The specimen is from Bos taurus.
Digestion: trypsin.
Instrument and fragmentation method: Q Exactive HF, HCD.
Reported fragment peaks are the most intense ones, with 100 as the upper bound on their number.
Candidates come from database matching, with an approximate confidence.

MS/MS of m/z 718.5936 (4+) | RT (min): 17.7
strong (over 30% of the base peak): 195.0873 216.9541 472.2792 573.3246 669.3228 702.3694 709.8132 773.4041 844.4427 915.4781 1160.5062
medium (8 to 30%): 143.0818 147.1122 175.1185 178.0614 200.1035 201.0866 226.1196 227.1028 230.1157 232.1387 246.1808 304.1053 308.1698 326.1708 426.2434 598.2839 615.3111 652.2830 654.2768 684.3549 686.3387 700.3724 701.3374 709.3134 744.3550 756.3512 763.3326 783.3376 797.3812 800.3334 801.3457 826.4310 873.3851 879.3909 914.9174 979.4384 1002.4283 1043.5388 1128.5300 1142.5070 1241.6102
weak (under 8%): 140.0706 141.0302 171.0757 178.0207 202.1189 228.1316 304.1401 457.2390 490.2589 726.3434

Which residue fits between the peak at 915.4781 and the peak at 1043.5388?
Spacing 128.0607 -> glutamine (Q), residue mass 128.0586.

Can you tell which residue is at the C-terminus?
Residue: lysine (K).

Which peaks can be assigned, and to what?
- int(AA), 143.0818
- y(1), 147.1122
- int(AQ), 200.1035
- int(AE), 201.0866
- int(PE), 227.1028
- y(4)-NH3 2+, 228.1316
- int(AGT), 230.1157
- y(2), 246.1808
- int(PEV), 326.1708
- b(5), 457.2390
- y(4), 472.2792
- y(5), 573.3246
- b(7)-NH3, 598.2839
- b(7), 615.3111
- int(PKENEA), 669.3228
- y(6)-H2O, 684.3549
- y(6), 702.3694
- b(8)-H2O, 726.3434
- b(8), 744.3550
- y(7), 773.4041
- y(8)-H2O, 826.4310
- y(8), 844.4427
- b(9), 873.3851
- b(17) 2+, 879.3909
- b(18) 2+, 914.9174
- y(9), 915.4781
- b(10), 1002.4283
- y(10), 1043.5388
- b(12)-H2O, 1142.5070
- b(12), 1160.5062

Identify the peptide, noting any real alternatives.
KAEGAGTEEEGTPKENEAQAAAETPEVK, 0.99

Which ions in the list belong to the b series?
b5, b7, b8, b9, b10, b12, b17 and b18.

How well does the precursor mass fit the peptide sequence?
Compared with the calculated m/z (718.5927), the error amounts to +1.2 ppm.

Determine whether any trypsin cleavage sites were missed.
2 found, after K1 and K14.